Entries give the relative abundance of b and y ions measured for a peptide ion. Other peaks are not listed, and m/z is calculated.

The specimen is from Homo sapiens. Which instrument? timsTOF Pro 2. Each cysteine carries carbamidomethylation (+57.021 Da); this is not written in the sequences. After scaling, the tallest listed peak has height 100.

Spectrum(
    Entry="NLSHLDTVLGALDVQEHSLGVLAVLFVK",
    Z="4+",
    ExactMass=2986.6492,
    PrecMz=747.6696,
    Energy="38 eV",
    mz_values=[1145.729, 1121.595, 1054.609, 1050.558, 1050.540, 998.067, 993.536, 969.557, 965.487, 945.613, 934.038, 880.452, 877.496, 853.441, 819.983, 789.523, 781.384, 680.336, 676.439, 565.309, 525.783, 506.334, 452.225, 440.730, 393.250],
    intensity_values=[13, 11, 32, 35, 43, 100, 32, 34, 24, 27, 37, 58, 40, 15, 25, 46, 23, 38, 4, 31, 51, 25, 32, 38, 28],
    label=["y11", "b11", "y20^2+", "b10", "b20^2+", "y19^2+", "b9", "y18^2+", "b18^2+", "y9", "y17^2+", "b8", "y16^2+", "b16^2+", "y15^2+", "y7", "b7", "b6", "y6", "b5", "b10^2+", "y4", "b4", "b8^2+", "y3"]
)

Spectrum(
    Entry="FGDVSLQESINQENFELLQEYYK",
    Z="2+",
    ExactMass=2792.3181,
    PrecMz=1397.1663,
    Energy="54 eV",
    mz_values=[1346.663, 1232.620, 1085.551, 963.442, 876.410, 843.425, 747.367, 730.341, 619.309, 602.282],
    intensity_values=[49, 67, 54, 57, 67, 66, 82, 100, 74, 69],
    label=["y10", "y9", "y8", "b9", "b8", "y6", "b7", "y5", "b6", "y4"]
)

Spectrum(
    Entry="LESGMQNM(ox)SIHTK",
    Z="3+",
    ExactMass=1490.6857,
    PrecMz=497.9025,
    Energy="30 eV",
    mz_values=[974.472, 846.414, 732.371, 689.808, 646.286, 625.287, 585.336, 581.771, 553.260, 518.228, 498.303, 385.219, 248.160, 243.134],
    intensity_values=[33, 33, 46, 67, 33, 100, 44, 39, 5, 26, 47, 51, 53, 41],
    label=["y8", "y7", "y6", "y12^2+", "b6", "y11^2+", "y5", "y10^2+", "y9^2+", "b5", "y4", "y3", "y2", "b2"]
)

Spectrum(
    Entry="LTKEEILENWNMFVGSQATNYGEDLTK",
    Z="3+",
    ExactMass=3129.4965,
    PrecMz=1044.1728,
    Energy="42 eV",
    mz_values=[1629.776, 1482.707, 1442.179, 1385.637, 1383.639, 1370.695, 1330.121, 1326.617, 1265.600, 1263.602, 1256.652, 1239.585, 1235.091, 1209.057, 1153.560, 1152.516, 1111.527, 1096.538, 1087.994, 1070.573, 1046.014, 1040.490, 1030.973, 1010.496, 956.530, 939.442, 902.951, 880.912, 874.440, 827.487, 825.399, 824.906, 815.391, 751.371, 741.857, 714.403, 685.851, 662.336, 628.830, 620.296, 605.314, 601.319, 520.748, 476.271, 472.277],
    intensity_values=[19, 22, 43, 29, 21, 28, 37, 32, 46, 49, 22, 40, 10, 49, 5, 54, 58, 33, 66, 25, 73, 56, 32, 46, 42, 100, 51, 52, 83, 30, 50, 72, 52, 55, 53, 48, 58, 60, 67, 23, 33, 48, 31, 31, 84],
    label=["y15", "y14", "b25^2+", "b24^2+", "y13", "b11", "y23^2+", "y12", "y22^2+", "b22^2+", "b10", "y11", "b21^2+", "y21^2+", "b20^2+", "y20^2+", "y10", "b19^2+", "y19^2+", "b9", "b18^2+", "y9", "y18^2+", "b17^2+", "b8", "y8", "b15^2+", "y16^2+", "b14^2+", "b7", "y7", "b13^2+", "y15^2+", "b12^2+", "y14^2+", "b6", "b11^2+", "y6", "b10^2+", "y11^2+", "y5", "b5", "y9^2+", "y4", "b4"]
)

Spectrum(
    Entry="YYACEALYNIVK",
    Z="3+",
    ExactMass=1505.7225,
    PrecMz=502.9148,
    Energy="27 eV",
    mz_values=[1034.429, 871.365, 672.337, 590.805, 473.308, 327.134],
    intensity_values=[70, 48, 67, 88, 100, 59],
    label=["b8", "b7", "y11^2+", "y10^2+", "y4", "b2"]
)

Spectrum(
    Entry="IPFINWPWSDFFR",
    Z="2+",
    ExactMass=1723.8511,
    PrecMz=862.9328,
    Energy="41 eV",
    mz_values=[1514.722, 1254.569, 1140.526, 954.447, 771.419, 671.315, 585.340, 471.297, 469.256, 358.213],
    intensity_values=[38, 50, 43, 7, 34, 45, 34, 45, 64, 100],
    label=["y11", "y9", "y8", "y7", "b6", "y5", "b5", "b4", "y3", "b3"]
)

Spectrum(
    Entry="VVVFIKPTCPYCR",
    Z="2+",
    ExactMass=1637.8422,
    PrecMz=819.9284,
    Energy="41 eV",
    mz_values=[1440.713, 1341.644, 1304.707, 1194.576, 1081.492, 1044.591, 953.397, 856.344, 783.513, 755.296, 686.460, 595.266, 558.365, 445.281, 298.213, 199.144],
    intensity_values=[29, 33, 38, 65, 55, 46, 100, 36, 38, 24, 39, 25, 46, 53, 42, 37],
    label=["y11", "y10", "b11", "y9", "y8", "b9", "y7", "y6", "b7", "y5", "b6", "y4", "b5", "b4", "b3", "b2"]
)

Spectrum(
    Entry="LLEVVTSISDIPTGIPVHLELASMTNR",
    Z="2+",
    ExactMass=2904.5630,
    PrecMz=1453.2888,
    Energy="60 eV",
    mz_values=[1537.816, 1367.710, 1267.714, 1171.589, 1057.578, 1034.530, 855.519, 792.403],
    intensity_values=[41, 80, 13, 100, 75, 62, 28, 73],
    label=["y14", "y12", "b12", "y10", "b10", "y9", "b8", "y7"]
)